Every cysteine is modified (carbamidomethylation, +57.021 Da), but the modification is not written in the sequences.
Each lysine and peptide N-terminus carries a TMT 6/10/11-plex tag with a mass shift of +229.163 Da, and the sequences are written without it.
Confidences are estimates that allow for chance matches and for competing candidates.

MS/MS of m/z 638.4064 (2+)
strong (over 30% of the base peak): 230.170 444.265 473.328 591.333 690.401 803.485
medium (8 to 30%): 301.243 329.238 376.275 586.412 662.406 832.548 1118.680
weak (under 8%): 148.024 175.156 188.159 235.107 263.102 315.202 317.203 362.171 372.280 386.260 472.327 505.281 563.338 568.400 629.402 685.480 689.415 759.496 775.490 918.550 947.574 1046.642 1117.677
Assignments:
y1 +K 376.28
y2 +P 473.33
y3 +I 586.41
y4 +V 685.48
y5 +F 832.55
y6 +D 947.57
b1 +V 329.24
b2 +D 444.27
b3 +F 591.33
b4 +V 690.40
b5 +I 803.49
y3-H2O 568.40
a1 301.24
a3 563.34
a4 662.41
a5 775.49
p-H2O++ 629.40
internal-DF-CO 235.11
internal-DF 263.10
internal-DFV 362.17
intact tag 230.17
Sequences that fit:
* VDFVIPK, 99%
Mods: only the fixed ones
Monoisotopic mass: 1274.8004 Da
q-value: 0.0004
Organism: Mus musculus
Order not shown by the fragments: none

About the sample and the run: Origin (species): Mus musculus. The sample: strain: C57BL/6J; genotype: wild type. Digest: trypsin. Spectra were acquired on Orbitrap Fusion Lumos.